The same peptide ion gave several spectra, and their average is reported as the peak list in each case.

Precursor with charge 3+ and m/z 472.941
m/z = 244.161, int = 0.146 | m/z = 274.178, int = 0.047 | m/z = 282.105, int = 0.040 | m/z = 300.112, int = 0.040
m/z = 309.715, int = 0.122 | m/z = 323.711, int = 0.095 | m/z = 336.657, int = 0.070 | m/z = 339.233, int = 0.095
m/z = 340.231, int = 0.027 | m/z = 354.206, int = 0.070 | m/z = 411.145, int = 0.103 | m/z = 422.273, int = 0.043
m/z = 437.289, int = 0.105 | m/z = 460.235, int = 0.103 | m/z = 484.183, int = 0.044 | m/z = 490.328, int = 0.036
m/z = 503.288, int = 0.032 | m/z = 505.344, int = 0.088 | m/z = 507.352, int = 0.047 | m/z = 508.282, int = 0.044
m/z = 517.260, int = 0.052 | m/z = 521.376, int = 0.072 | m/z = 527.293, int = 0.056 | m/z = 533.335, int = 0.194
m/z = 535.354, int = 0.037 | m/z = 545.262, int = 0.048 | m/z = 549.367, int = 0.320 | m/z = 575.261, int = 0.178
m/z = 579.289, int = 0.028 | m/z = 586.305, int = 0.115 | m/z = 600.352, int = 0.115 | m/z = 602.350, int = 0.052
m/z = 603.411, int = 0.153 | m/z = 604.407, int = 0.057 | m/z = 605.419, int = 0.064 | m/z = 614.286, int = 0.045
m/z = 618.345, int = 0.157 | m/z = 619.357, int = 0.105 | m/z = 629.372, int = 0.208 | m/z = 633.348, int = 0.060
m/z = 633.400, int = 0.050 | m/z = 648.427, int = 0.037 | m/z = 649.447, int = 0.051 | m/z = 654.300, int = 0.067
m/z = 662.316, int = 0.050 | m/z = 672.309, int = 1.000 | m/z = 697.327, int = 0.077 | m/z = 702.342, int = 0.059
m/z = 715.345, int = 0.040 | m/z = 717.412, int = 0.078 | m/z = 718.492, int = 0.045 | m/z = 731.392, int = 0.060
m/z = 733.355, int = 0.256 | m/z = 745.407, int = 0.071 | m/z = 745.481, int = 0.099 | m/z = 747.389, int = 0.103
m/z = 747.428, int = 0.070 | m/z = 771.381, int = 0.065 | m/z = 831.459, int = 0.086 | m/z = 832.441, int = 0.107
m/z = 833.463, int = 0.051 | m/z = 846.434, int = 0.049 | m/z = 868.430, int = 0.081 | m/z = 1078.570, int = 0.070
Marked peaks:
y(2) +PK	244.16
y(4) +SE	460.24
y(5) +D	575.26
y(6) +P	672.31
y(6)^2	336.66
y(7) +V	771.38
y(8) +P	868.43
y(10) +PL	1078.57
b(3) +LPK	339.23
b(5) +PL	549.37
b(6)^2 +P	323.71
b(7) +V	745.48
y(6)-H2O	654.30
b(6)-NH3	629.37
a(5)	521.38
internal PDS-H2O	282.11
internal PDS	300.11
internal PKPLP	533.34
b(3) 13C	340.23
Sequence: LPKPLPVPDSEPK (99%)
Formula: C66H109N15O19
Intensity explained: 48%
Bonds covered: 7 of 12
Order not fixed by the main ion series: L1-K3, P4-L5, S10-E11, P12-K13

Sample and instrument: Sample organism: Zea mays. The technique used to fragment the peptides was CID.